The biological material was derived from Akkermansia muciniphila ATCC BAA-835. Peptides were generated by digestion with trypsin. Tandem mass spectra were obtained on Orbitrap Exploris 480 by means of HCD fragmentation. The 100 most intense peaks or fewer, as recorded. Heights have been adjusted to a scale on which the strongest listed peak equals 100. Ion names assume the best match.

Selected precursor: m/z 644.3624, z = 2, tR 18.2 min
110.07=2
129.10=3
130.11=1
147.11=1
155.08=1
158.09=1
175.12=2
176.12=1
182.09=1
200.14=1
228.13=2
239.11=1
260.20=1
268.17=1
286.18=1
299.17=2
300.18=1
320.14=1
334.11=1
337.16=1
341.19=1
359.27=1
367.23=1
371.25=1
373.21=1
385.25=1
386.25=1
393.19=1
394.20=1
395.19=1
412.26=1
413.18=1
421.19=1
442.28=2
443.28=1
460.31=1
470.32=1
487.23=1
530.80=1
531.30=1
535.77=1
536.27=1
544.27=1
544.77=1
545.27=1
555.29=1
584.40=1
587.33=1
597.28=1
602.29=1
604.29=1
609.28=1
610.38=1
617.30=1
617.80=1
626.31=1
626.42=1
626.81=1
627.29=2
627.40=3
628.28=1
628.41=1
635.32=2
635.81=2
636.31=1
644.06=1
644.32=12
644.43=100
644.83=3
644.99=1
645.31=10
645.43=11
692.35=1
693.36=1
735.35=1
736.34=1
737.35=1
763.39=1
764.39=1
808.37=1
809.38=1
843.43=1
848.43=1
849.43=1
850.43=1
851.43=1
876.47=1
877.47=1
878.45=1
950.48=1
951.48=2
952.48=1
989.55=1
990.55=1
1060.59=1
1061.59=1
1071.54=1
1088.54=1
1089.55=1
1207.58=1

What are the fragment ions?
129.10 [y1-H2O], 110.07 [Imm-H], 228.13 [b2], 299.17 [b3], 200.14 [a2], 876.47 [y8], 763.39 [y7], 1060.59 [y10], 989.55 [y9], 877.47 [y8+i], 692.35 [y6], 1061.59 [y10+i], 990.55 [y9+i], 412.26 [b4], 764.39 [y7+i], 147.11 [y1], 341.19 [y3], 530.80 [y10(2+)], 130.11 [y1-H2O+i], 555.29 [y5], 531.30 [y10(2+)+i], 300.18 [b3+i]

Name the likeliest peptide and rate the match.
1. NLAIIAHVDHGK (very high)
Further peaks fit a co-eluting peptide: QAHTLNIDMSR, charge 2, m/z 643.32; its peaks: 175.12 [y1], 337.16 [b3], 393.19 [y3], 735.35 [y6], 848.43 [y7]